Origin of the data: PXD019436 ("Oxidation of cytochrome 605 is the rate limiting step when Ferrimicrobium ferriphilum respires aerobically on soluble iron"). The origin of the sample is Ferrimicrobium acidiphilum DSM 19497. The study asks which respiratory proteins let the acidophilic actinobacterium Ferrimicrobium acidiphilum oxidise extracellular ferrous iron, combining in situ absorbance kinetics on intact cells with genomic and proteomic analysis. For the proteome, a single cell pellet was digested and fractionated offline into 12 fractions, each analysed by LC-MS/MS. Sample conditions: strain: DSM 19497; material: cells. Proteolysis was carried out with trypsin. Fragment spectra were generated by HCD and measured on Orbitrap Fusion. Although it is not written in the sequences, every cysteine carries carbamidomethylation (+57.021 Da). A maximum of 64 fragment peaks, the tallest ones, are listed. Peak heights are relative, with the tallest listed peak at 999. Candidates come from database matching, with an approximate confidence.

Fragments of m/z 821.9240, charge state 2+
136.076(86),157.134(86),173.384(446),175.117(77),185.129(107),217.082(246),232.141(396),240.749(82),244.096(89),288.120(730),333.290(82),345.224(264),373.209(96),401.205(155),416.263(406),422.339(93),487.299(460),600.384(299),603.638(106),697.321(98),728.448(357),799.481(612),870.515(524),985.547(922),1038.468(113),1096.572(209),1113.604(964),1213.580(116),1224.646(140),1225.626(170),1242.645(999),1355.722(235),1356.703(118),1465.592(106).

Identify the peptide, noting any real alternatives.
#1 SEALEQN(+0.98)AAQIAAIGR (99%)

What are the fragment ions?
157.134 → AL-CO internal
175.117 → y1
185.129 → AL internal
217.082 → b2
232.141 → y2
288.120 → b3
345.224 → y3
373.209 → a4
401.205 → b4
416.263 → y4
487.299 → y5
600.384 → y6
728.448 → y7
799.481 → y8
870.515 → y9
985.547 → y10
1096.572 → y11-NH3
1113.604 → y11
1224.646 → y12-H2O
1225.626 → y12-NH3
1242.645 → y12
1355.722 → y13